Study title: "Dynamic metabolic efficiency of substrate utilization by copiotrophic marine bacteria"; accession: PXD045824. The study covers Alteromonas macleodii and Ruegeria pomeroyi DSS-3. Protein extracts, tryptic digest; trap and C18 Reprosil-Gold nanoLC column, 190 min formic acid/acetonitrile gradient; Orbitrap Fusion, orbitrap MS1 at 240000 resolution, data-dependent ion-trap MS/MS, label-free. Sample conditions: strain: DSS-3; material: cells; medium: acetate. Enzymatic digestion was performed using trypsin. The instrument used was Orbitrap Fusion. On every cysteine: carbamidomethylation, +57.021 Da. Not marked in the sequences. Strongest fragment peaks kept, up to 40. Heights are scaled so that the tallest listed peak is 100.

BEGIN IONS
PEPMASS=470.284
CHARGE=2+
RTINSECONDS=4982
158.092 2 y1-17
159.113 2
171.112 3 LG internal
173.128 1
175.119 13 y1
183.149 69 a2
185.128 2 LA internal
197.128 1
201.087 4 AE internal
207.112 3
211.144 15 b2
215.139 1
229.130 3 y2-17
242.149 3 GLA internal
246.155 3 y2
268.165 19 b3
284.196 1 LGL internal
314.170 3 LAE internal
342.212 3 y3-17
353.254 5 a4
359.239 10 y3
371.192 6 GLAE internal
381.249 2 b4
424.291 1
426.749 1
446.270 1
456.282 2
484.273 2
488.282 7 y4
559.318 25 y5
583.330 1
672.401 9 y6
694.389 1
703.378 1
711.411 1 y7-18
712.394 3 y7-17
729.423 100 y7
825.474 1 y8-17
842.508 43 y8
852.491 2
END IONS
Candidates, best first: {"PLGLAEIAR": "firm"}
Formula: C42H74N12O12 | Share of listed intensity explained: 94% | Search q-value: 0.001 | From protein: Acetolactate synthase small subunit (ilvN, Q5LQB4) | Protein's organism: Ruegeria pomeroyi